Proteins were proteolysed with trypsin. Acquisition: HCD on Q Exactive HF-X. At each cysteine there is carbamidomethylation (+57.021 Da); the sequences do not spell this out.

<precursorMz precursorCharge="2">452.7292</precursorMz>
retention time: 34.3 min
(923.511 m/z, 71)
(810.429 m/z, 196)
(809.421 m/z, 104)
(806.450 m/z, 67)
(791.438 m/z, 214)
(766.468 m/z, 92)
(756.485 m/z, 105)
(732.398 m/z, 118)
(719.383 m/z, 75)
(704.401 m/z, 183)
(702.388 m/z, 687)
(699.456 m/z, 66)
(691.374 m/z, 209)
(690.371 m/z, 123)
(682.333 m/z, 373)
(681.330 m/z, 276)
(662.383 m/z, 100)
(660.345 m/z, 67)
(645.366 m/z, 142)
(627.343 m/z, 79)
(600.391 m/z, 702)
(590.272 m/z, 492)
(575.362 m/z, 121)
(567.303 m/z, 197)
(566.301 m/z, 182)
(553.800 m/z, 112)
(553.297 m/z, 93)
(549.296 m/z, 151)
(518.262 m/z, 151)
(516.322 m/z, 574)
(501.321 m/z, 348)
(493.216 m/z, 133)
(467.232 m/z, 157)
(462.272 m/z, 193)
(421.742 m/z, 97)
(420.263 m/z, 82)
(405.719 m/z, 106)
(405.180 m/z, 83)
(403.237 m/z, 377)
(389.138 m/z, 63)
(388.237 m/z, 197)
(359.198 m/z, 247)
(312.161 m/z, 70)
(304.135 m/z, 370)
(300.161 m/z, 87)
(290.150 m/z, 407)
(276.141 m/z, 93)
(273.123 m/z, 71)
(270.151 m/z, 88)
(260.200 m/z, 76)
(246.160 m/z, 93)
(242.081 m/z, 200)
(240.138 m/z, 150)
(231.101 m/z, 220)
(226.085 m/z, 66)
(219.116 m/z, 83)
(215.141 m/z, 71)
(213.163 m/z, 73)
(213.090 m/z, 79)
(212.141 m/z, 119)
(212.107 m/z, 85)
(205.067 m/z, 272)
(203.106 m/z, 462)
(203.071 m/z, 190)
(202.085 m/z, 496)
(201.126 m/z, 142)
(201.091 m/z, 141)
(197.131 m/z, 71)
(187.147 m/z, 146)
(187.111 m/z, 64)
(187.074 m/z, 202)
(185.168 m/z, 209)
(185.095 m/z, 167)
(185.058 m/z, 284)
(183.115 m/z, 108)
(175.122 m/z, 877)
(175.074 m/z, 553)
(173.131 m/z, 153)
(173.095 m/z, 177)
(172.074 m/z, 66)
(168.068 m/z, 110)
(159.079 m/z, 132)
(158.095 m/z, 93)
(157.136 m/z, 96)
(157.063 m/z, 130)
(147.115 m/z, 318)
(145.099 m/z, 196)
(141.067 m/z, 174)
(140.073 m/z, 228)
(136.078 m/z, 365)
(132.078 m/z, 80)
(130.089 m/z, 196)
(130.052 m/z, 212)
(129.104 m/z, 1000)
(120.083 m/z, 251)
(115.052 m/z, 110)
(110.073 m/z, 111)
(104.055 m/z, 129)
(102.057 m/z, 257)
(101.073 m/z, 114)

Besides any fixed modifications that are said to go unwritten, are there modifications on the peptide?
No, none to report.

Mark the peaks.
175.122 → y1 +R
290.150 → y2 +D
403.237 → y3 +L
516.322 → y4 +L
645.366 → y5 +E
702.388 → y6 +G
203.071 → b2 +DS
389.138 → b4 +GE
158.095 → y1-NH3
273.123 → y2-NH3
185.058 → b2-H2O
242.081 → b3-H2O
175.074 → a2
300.161 → int(GEL)
102.057 → E immonium

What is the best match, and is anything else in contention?
DSGELLDR
Est. probability: 0.99
Competing matches: -
Apparently also in the isolation window: LSEITVSR, 2+, precursor 452.76. Ions: b2 201.126, y4 462.272, y5 575.362, y6 704.401, y7 791.438